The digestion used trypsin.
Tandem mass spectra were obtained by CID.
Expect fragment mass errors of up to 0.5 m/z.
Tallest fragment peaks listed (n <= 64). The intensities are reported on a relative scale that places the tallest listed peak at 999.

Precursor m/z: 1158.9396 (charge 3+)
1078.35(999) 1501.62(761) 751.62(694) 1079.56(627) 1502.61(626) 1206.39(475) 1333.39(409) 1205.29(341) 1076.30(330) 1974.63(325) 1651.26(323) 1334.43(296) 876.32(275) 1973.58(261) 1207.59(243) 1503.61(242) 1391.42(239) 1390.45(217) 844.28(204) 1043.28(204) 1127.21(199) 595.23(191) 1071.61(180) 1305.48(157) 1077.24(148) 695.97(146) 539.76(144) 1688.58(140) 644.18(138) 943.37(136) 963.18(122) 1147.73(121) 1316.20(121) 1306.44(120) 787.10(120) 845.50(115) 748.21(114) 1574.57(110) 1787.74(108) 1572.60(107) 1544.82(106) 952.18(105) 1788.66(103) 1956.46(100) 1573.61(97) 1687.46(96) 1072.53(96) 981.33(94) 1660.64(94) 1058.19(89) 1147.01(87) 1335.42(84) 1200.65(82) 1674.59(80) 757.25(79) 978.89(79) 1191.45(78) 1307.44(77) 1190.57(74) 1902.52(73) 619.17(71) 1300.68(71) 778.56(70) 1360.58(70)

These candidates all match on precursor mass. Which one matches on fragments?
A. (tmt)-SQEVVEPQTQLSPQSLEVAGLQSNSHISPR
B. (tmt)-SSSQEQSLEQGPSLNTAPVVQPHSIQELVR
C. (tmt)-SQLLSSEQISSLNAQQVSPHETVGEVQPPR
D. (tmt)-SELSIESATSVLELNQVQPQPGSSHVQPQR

Best fit: B

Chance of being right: 99%
What each peak is: 539.76 = y_9^2, 619.17 = b_4, 644.18 = y_5, 748.21 = b_5, 757.25 = y_6, 844.28 = y_7, 876.32 = b_6, 952.18 = b_16^2, 963.18 = b_7, 981.33 = y_8, 1043.28 = y_19^2, 1071.61 = y_20^2, 1076.30 = b_8, 1077.24 = b_8+i, 1078.35 = y_9, 1205.29 = b_9, 1206.39 = y_10, 1207.59 = y_10+i, 1305.48 = y_11, 1306.44 = y_11+i, 1316.20 = b_23^2, 1333.39 = b_10, 1334.43 = b_10+i, 1390.45 = b_11, 1501.62 = y_13, 1502.61 = y_13+i, 1544.82 = b_27^2, 1572.60 = y_14, 1573.61 = y_14+i, 1574.57 = b_13, 1651.26 = b_29^2, 1687.46 = b_14, 1787.74 = y_16, 1788.66 = y_16+i, 1902.52 = b_16, 1973.58 = b_17, 1974.63 = b_17+i